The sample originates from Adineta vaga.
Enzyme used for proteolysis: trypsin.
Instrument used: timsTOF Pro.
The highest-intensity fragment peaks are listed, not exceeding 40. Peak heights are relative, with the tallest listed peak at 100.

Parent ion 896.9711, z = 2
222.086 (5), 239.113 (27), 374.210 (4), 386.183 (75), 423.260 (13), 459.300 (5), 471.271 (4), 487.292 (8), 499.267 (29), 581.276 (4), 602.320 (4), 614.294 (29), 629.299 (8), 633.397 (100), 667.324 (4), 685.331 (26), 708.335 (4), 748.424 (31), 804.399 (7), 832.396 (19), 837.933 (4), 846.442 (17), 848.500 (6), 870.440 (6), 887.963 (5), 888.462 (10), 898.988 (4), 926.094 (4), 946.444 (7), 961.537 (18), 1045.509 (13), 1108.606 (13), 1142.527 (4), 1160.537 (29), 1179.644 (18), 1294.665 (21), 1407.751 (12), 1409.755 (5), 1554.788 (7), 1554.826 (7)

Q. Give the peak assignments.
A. b2+ (239.11), int(PLY) (374.21), b3+ (386.18), y3+ (423.26), a4+ (471.27), int(PLYL) (487.29), b4+ (499.27), b5+ (614.29), b11++ (629.30), y5+ (633.40), b6-H2O+ (667.32), b6+ (685.33), y6+ (748.42), a7+ (804.40), b7+ (832.40), y14-NH3++ (837.93), y14++ (846.44), p-H2O++ (887.96), p-NH3++ (888.46), b8+ (946.44), y8+ (961.54), b9+ (1045.51), y9+ (1108.61), b10-H2O+ (1142.53), b10+ (1160.54), y10+ (1179.64), y11+ (1294.67), y12+ (1407.75), y13+ (1554.83)

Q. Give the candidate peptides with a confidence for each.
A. THFIDAFNVDPLYLK (near certain, 99%)

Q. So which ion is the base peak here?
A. The m/z 633.397 peak is y5+, meaning the last 5 residues (PLYLK), charge 1+.

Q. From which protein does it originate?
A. Aromatic-L-amino-acid decarboxylase (BJG266_LOCUS44264, A0A816EJR8, Adineta steineri), residues 318 to 332 (not unique: other genes encoding it, 4).

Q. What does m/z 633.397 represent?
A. The signal at m/z 633.397 corresponds to y5+, namely the last 5 residues (PLYLK), charge 1+.